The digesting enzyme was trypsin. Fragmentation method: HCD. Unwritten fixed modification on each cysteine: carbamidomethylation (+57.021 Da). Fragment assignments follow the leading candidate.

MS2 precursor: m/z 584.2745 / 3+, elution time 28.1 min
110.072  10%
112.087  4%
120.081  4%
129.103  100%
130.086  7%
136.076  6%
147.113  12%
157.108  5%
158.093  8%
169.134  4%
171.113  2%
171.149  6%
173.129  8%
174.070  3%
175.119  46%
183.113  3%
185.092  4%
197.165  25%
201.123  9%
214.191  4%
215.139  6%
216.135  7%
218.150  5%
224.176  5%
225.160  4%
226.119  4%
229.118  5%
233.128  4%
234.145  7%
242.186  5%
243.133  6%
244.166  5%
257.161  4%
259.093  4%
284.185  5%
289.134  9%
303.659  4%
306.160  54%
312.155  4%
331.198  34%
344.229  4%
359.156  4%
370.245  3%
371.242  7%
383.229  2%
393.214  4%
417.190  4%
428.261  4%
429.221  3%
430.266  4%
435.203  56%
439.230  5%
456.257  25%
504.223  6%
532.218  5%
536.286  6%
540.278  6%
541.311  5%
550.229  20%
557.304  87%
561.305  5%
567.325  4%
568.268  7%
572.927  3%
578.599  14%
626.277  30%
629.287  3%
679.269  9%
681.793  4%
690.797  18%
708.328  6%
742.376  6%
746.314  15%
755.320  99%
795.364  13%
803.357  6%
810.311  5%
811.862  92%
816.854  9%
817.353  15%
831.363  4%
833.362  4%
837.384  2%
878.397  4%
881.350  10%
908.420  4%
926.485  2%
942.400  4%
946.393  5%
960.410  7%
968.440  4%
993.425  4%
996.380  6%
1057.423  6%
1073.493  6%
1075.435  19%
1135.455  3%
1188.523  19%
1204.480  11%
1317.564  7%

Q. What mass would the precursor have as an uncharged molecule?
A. It comes to 1749.802 Da, via (m/z − 1.00728) × 3.

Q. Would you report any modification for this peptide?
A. Yes. Present: deamidation on N11.

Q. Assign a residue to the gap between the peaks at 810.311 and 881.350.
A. A difference of 71.039 is observed; it matches alanine (A), residue mass 71.037.

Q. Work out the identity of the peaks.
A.
y1	175.119
y2	306.160
y3	435.203
y4	550.229
y5	679.269
y6	810.311
y7	881.350
y8	996.380
y10++	626.277
y11++	690.797
y12++	755.320
y13++	811.862
b2	242.186
y1-H2O	157.108
y1-NH3	158.093
y2-NH3	289.134
y3-H2O	417.190
y4-H2O	532.218
y9-NH3	1135.455
y11-H2O++	681.793
y12-H2O++	746.314
b2-H2O	224.176
b2-NH3	225.160
a2	214.191
prec-NH3+++	578.599
internal-EV-CO	201.123
internal-IE-CO	215.139
internal-EV	229.118
internal-IE	243.133
internal-EE	259.093
immonium R-NH3	112.087

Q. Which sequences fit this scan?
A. KIEEVRDAMEN[Deamidated]EMR
Estimated confidence: firm, 99%

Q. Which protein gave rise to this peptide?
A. MICOS complex subunit MIC60 (IMMT, Q16891, Homo sapiens), residues 467 to 480.

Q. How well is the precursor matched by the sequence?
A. Against the calculated m/z of 584.2748, the error is -0.5 ppm.

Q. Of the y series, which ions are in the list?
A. y1, y2, y3, y4, y5, y6, y7, y8, y10, y11, y12 and y13.